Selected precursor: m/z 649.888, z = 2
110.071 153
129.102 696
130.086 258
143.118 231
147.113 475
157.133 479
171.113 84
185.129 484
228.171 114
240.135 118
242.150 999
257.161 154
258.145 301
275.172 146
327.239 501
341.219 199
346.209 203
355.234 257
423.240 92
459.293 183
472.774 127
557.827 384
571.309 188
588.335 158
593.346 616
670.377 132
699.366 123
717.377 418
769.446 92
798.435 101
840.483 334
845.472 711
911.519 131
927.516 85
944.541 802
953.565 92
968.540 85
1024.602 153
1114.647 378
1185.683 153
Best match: IAGIVKEELAQK
ID confidence: near certain
Elemental formula: C58H103N15O18 | Monoisotopic mass: 1297.7606 Da | Backbone bonds with an ion: 11 of 11 | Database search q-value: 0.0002 | Residues the ladder does not order: none
Fragment matches:
b3	242.15
y8	944.54
y7	845.47
y1-H2O	129.10
y11²⁺	593.35
a4	327.24
b2	185.13
a2	157.13
y1	147.11
y6	717.38
y10²⁺	557.83
y10	1114.65
b8	840.48
y2-NH3	258.15
y1-NH3	130.09
b4	355.23
int. GI-CO	143.12
y3	346.21
int. AGIV	341.22
y5-NH3	571.31
y4	459.29
y5	588.34
y2-H2O	257.16
y11	1185.68
b10	1024.60
y2	275.17
y8²⁺	472.77
y6-H2O	699.37
int. VK	228.17
b9	953.57
y7²⁺	423.24
y8-NH3	927.52
int. GI	171.11

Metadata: Cleavage enzyme: trypsin. Spectra were recorded on Orbitrap Exploris 480 using HCD fragmentation.